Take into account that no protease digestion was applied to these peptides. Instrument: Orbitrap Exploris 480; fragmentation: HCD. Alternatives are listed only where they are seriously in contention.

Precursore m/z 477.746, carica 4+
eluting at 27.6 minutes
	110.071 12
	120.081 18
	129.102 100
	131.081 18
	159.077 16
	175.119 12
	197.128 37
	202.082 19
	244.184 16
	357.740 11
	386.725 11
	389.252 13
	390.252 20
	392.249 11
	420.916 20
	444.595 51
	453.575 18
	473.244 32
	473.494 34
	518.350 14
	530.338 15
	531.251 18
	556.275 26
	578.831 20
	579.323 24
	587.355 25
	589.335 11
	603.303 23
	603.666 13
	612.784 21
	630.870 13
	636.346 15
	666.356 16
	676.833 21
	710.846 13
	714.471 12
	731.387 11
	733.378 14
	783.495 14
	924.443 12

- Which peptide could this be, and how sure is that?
    QISNIKYHEEFEKSR, probability 0.99

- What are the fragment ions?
  110.071 immonium H
120.081 immonium F
175.119 y1+
390.252 y3+
473.244 p-H2O++++
473.494 p-NH3++++
531.251 y8++
556.275 y13+++
612.784 y9++
666.356 y5+
676.833 y10++
733.378 y11++
924.443 y7+

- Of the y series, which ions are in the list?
  y1, y3, y5, y7, y8, y9, y10, y11 and y13.

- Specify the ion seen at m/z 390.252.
  The peak at m/z 390.252 is the ion y3+, which here means the last 3 residues (KSR), charge 1+.

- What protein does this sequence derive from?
  LIM and SH3 domain protein 1 (LASP1, Q14847, Homo sapiens), residues 116 to 130.